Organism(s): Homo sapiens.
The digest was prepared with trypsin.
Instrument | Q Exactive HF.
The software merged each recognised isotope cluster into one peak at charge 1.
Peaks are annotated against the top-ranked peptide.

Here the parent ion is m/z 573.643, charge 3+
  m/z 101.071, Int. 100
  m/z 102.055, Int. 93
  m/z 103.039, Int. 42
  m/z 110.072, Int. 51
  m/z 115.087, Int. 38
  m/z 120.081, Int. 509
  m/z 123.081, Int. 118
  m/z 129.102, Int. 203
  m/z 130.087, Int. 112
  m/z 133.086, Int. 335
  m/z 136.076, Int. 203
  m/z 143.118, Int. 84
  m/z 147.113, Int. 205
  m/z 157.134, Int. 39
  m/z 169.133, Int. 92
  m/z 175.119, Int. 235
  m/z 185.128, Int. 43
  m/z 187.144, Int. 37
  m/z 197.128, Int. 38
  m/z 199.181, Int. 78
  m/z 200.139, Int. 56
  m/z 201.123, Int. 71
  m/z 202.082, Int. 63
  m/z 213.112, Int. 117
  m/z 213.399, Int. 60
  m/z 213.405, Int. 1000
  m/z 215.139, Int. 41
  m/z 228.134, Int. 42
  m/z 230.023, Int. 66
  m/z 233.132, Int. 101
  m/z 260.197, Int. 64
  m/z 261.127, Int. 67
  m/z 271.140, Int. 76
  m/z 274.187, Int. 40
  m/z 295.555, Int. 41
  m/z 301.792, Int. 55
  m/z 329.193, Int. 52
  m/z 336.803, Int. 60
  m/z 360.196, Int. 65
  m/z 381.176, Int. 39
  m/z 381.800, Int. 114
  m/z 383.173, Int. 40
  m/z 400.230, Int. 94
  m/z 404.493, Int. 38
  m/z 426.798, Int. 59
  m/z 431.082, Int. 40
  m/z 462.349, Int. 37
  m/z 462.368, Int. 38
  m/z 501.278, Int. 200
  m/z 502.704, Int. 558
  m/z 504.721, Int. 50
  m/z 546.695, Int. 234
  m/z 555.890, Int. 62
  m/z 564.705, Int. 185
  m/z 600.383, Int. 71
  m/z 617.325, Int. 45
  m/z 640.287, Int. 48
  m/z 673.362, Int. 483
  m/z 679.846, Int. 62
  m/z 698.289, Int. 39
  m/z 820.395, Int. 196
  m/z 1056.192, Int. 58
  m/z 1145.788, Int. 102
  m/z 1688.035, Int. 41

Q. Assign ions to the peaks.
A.
- y1+, 175.119
- y3+, 329.193
- y4+, 400.230
- y5+, 501.278
- b2+, 261.127
- b3+, 360.196
- b6+, 673.362
- b7+, 820.395
- b2-CH4SO+, 197.128
- a2+, 233.132
- imm. E, 102.055

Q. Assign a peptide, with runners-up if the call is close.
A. M[Oxidation]LVEAIM[Oxidation]LLTATAPGR, very high, 99%

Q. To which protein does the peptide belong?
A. Protein HGH1 homolog (HGH1, Q9BTY7), residues 288 to 303.

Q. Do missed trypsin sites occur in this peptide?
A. The peptide contains none.

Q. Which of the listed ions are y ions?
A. y1, y3, y4 and y5.